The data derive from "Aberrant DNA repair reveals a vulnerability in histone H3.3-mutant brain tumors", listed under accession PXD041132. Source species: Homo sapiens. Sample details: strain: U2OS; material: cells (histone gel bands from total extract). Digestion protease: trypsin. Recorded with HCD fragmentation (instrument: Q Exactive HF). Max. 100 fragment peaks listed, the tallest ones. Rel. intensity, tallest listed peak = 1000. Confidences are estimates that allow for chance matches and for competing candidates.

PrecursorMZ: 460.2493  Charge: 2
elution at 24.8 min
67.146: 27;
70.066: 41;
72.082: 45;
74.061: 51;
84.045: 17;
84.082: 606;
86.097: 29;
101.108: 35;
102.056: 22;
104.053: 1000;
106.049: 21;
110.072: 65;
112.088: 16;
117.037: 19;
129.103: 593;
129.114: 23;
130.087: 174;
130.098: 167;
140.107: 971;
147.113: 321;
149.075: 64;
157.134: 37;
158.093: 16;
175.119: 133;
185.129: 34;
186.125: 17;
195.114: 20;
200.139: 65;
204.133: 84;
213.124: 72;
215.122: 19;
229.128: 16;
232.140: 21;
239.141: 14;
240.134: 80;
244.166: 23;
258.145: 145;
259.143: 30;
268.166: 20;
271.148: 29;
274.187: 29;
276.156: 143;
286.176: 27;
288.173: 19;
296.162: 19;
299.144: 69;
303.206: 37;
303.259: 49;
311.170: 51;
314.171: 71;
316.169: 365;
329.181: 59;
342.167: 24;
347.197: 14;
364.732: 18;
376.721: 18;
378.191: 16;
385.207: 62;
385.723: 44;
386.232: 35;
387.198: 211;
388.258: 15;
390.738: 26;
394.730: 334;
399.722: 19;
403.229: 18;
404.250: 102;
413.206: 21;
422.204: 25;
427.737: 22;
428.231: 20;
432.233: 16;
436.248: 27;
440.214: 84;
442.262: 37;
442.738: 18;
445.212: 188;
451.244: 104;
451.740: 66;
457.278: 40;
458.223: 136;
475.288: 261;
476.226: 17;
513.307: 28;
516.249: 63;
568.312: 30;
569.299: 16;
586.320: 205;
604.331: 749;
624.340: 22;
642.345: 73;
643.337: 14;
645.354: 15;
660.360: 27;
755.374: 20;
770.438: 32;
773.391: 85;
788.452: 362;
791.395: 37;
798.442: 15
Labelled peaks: y(1) (147.113), y(2) (276.156), y(3) (404.250), y(4) (475.288), y(5) (604.331), y(6) (788.452), y(6)²⁺ (394.730), b(2) (316.169), b(3) (445.212), b(4) (516.249), b(6) (773.391), b(6)²⁺ (387.198), y(1)-H2O (129.103), y(1)-NH3 (130.087), y(2)-H2O (258.145), y(4)-H2O (457.278), y(5)-H2O (586.320), y(6)-H2O (770.438), y(6)-H2O²⁺ (385.723), b(2)-NH3 (299.144), b(6)-H2O (755.374), b(6)-H2O²⁺ (378.191), a(2) (288.173), prec-H2O²⁺ (451.244), prec-NH3²⁺ (451.740), int. AK (200.139), int. K(+56.03)E-CO (286.176), int. K(+56.03)E-H2O (296.162), int. EAK-H2O (311.170), int. K(+56.03)E (314.171), int. EAK (329.181), int. K(+56.03)EA (385.207), int. EAKE (458.223), int. K(+56.03)EAK (513.307), imm. E-H2O (84.045), imm. K-NH3 (84.082), imm. K (101.108), imm. E (102.056), imm. M (104.053)
Putative IDs:
1. MK(+56.03)EAKEK (0.90)
Modified residues: propionylation on K2
Monoisotopic mass: 918.4845 Da
Error: -0.4 ppm
Cleavages seen: 6 of 6
Order taken from the database: none